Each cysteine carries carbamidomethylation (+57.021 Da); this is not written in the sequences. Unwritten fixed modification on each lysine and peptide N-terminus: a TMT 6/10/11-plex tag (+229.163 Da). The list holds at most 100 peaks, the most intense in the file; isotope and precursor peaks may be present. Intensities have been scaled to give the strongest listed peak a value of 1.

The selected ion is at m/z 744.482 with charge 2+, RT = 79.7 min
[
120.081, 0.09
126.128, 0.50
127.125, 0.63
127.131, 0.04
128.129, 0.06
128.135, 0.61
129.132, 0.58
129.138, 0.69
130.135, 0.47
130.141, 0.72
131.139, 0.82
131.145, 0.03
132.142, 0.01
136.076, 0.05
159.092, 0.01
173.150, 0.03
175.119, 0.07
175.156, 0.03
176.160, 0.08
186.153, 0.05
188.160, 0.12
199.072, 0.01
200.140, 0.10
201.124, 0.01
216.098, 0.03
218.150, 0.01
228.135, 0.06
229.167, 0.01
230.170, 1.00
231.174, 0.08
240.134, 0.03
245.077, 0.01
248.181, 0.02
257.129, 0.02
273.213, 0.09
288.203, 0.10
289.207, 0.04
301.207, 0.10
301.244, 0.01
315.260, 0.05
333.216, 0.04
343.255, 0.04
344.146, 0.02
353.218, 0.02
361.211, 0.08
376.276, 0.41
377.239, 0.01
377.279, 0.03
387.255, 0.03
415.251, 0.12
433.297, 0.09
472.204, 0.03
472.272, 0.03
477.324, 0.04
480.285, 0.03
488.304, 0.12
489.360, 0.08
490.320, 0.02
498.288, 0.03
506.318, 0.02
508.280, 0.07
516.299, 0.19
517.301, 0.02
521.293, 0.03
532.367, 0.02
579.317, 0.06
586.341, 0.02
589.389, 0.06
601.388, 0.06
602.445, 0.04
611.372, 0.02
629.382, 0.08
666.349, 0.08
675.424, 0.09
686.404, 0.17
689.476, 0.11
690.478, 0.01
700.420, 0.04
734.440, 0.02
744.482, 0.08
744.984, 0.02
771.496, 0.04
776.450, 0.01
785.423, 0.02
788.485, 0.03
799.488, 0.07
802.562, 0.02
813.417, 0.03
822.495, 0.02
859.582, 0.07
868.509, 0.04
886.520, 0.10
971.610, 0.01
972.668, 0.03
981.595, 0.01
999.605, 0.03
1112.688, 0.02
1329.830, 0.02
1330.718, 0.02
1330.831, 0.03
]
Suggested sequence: ANTIGISLIK
Chance of being right: 99%
PTMs: only the fixed ones; Theoretical neutral mass: 1486.9489 Da; Matched intensity: 80%; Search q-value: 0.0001; Protein: Glycerol-3-phosphate dehydrogenase [NAD(+)], cytoplasmic (Gpd1, P13707); Protein positions: 111-120; Residues whose order the peaks leave open: none
Assigned peaks:
- 126.128: tag reporter
- 127.125: tag reporter
- 127.131: tag reporter
- 128.129: tag reporter
- 128.135: tag reporter
- 129.132: tag reporter
- 129.138: tag reporter
- 130.135: tag reporter
- 130.141: tag reporter
- 131.139: tag reporter
- 131.145: tag reporter
- 132.142: tag reporter isotope
- 230.170: intact tag
- 231.174: intact tag isotope
- 273.213: a1+
- 301.207: b1+
- 376.276: y1+
- 377.279: y1+ isotope
- 387.255: a2+
- 415.251: b2+
- 488.304: a3+
- 489.360: y2+
- 498.288: b3-H2O+
- 516.299: b3+
- 517.301: b3+ isotope
- 601.388: a4+
- 602.445: y3+
- 611.372: b4-H2O+
- 629.382: b4+
- 686.404: b5+
- 689.476: y4+
- 690.478: y4+ isotope
- 744.482: p++
- 744.984: p++ isotope
- 771.496: a6+
- 799.488: b6+
- 802.562: y5+
- 859.582: y6+
- 868.509: b7-H2O+
- 886.520: b7+
- 971.610: a8+
- 972.668: y7+
- 981.595: b8-H2O+
- 999.605: b8+
- 1112.688: b9+
Probable co-eluting peptide: MFASFPTTK, charge 2, m/z 744.42; its peaks: y2+ 477.324, b2+ 508.280, b3+ 579.317, b4+ 666.349, y4+ 675.424, b5+ 813.417, y5+ 822.495

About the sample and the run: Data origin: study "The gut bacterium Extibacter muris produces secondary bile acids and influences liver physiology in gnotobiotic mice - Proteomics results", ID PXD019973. Taxonomy: Mus musculus. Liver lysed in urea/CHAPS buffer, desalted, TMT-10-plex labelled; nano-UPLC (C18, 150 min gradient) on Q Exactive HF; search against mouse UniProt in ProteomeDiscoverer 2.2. The sample: material: liver. The protease here was trypsin. Instrument of acquisition: Q Exactive HF.